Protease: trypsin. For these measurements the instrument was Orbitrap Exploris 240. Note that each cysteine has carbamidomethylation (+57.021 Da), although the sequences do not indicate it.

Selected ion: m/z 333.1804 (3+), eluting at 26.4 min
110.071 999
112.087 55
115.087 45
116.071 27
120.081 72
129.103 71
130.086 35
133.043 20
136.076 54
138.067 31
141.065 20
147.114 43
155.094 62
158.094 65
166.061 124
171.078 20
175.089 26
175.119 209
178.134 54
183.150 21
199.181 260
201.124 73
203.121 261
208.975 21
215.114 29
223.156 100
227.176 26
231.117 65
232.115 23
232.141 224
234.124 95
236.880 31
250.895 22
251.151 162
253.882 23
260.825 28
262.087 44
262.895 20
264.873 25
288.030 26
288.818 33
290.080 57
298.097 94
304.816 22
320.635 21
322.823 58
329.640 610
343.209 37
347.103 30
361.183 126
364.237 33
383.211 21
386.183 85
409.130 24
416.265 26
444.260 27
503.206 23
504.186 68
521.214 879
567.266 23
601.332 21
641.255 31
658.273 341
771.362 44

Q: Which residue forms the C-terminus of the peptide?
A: Arginine (R).

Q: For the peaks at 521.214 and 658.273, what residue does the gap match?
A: The peaks are 137.059 apart, matching histidine (H) with residue mass 137.059.

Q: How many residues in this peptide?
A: 8 residues long.

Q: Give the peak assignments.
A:
175.119	y(1) +R
232.141	y(2) +G
361.183	y(3) +E
521.214	y(4) +C
658.273	y(5) +H
329.640	y(5)++
771.362	y(6) +L
386.183	y(6)++
227.176	b(2) +LL
158.094	y(1)-NH3
215.114	y(2)-NH3
503.206	y(4)-H2O
504.186	y(4)-NH3
320.635	y(5)-H2O++
199.181	a(2)
223.156	internal LH-CO
251.151	internal LH
262.087	internal CE-CO
290.080	internal CE
298.097	internal HC
347.103	internal CEG
364.237	internal LLH
110.071	immonium H
112.087	immonium R-NH3
133.043	immonium C(cam)

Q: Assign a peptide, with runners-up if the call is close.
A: {"LLLHCEGR": "firm, 99%"}

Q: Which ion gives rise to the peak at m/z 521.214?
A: The ion at m/z 521.214 is y(4), corresponding to the last 4 residues (CEGR), charge 1+.

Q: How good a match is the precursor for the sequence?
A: The error is +1.9 ppm, given a calculated m/z of 333.1798.